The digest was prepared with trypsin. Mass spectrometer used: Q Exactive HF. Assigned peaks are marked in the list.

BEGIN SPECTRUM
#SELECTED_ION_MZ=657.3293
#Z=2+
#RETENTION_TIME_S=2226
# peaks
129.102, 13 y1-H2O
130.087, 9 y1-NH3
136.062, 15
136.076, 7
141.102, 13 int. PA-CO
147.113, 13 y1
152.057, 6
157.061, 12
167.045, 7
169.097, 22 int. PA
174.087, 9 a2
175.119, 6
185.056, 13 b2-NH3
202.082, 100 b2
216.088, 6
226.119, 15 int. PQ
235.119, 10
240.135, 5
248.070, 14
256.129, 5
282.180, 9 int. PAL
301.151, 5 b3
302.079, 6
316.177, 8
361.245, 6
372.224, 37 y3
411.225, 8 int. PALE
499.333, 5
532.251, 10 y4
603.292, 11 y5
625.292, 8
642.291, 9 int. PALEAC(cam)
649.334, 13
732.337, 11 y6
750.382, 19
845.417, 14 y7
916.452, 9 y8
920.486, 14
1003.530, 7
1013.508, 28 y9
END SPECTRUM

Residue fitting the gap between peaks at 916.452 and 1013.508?
The residue mass of proline (P) is 97.053, which matches the gap of 97.056.

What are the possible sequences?
#1 SNVPALEAC(cam)PQK: 0.99
Probable co-eluting peptide: SC(cam)M(ox)GLTGC(cam)ATIK (2+), giving b2 248.070, y3 361.245, y6 649.334, y7 750.382, y9 920.486